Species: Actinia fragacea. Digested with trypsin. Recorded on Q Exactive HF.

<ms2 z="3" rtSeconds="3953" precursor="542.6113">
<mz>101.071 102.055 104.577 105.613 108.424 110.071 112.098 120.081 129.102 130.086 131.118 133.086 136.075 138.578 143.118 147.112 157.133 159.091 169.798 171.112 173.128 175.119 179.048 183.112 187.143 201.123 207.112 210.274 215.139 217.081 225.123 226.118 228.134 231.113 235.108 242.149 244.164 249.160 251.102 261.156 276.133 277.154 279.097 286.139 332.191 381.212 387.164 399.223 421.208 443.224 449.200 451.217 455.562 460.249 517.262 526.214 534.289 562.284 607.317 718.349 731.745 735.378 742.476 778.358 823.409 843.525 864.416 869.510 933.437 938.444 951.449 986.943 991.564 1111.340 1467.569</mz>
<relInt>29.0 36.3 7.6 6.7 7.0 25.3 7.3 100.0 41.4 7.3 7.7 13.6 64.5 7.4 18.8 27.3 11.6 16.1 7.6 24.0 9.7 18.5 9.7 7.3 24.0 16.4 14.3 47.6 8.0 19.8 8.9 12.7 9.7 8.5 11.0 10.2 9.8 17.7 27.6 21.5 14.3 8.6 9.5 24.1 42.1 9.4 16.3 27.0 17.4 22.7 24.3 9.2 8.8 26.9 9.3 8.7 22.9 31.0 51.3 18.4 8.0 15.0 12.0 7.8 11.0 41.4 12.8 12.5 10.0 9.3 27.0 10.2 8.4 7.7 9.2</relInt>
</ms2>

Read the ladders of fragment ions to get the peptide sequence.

Precursor m/z = 542.6113, charge = 3+, neutral mass = 1624.812 Da.

Take water plus a proton (19.018) as the start and read the y series from the C-terminus:
y1 147.112: +128.094 = K
y2 261.156: +114.044 = N
y3 332.191: +71.035 = A
y4 460.249: +128.058 = Q
y5 607.317: +147.068 = F
y6 735.378: +128.061 = Q
y7 864.416: +129.038 = E
y8 951.449: +87.033 = S
From: last y ion; to: whole peptide (MH+); difference: 674.37 = an unread stretch

Stepping through the b ions from the N-terminus, beginning from a proton (1.007):
b2 171.112: +170.105 = perhaps A + V, or G + L/I (order unknown)
b4 399.223: +228.111 = perhaps D + L/I, or E + V, or M + P (order unknown)
b5 562.284: +163.061 = Y

Given the precursor mass, the b ion at 562.284 and the y ion at 951.449 break bonds that are 113.09 apart: L/I

What the steps support is (170.105 Da)(228.111 Da)YLSEQFQANK; they leave the rest open. Each L may be isoleucine.

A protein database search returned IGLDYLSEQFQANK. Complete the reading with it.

Gap 170.105 -> IG (170.106)
Gap 228.111 -> LD (228.111)
Its calculated mass is 1624.810 Da, and the precursor gives 1624.812.

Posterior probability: 99%
Assignments: y_1 147.11, y_2 261.16, y_3 332.19, y_4 460.25, y_5 607.32, y_6 735.38, y_7 864.42, y_8 951.45, b_2 171.11, b_4 399.22, b_5 562.28, y_1-H2O 129.10, y_1-NH3 130.09, y_4-NH3 443.22, y_6-NH3 718.35, y_8-H2O 933.44, b_4-H2O 381.21, a_2 143.12, a_5 534.29, int(LS-CO) 173.13, int(LS-H2O) 183.11, int(LS) 201.12, int(SE) 217.08, int(YL-CO) 249.16, int(DY-CO) 251.10, int(QF) 276.13, int(YL) 277.15, int(DY) 279.10, int(GLD) 286.14, int(GLDY) 449.20, immonium Q 101.07, immonium E 102.06, immonium F 120.08, immonium Y 136.08